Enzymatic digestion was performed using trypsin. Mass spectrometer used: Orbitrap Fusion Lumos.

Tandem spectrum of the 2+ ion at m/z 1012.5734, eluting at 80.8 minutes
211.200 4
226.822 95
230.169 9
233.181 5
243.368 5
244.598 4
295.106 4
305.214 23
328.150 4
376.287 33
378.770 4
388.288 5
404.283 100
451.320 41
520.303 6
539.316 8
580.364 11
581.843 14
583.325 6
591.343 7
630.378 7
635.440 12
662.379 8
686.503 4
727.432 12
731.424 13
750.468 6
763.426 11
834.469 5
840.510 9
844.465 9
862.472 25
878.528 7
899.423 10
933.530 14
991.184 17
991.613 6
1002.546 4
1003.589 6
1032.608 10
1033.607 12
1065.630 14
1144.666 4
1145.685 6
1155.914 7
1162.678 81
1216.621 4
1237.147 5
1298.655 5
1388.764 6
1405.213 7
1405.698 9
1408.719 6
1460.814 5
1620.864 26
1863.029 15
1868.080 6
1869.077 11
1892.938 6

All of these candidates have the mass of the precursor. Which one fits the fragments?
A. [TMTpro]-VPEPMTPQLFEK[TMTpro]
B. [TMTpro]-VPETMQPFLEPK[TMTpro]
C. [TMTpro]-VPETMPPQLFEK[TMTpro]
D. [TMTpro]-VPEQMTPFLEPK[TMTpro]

Select C ([TMTpro]-VPETMPPQLFEK[TMTpro]).

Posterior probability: 99%
Marked peaks: 305.214 is cleaved tag, 328.150 is int PET, 376.287 is a1, 404.283 is b1, 451.320 is y1, 580.364 is y2, 581.843 is y7²⁺, 583.325 is int PPQLF, 630.378 is b3, 727.432 is y3, 731.424 is b4, 834.469 is a5, 840.510 is y4, 844.465 is b5-H2O, 862.472 is b5, 1065.630 is y6, 1144.666 is y7-H2O, 1162.678 is y7, 1620.864 is y11
Further peaks fit a co-eluting peptide: [TMTpro]-TNAATVAVIQDALK[TMTpro] (2+, m/z 1012.11): 520.303 is b2, 591.343 is b3, 635.440 is y3, 662.379 is b4, 750.468 is y4, 763.426 is b5, 878.528 is y5, 933.530 is b7, 991.613 is y6, 1032.608 is b8, 1145.685 is b9, 1388.764 is b11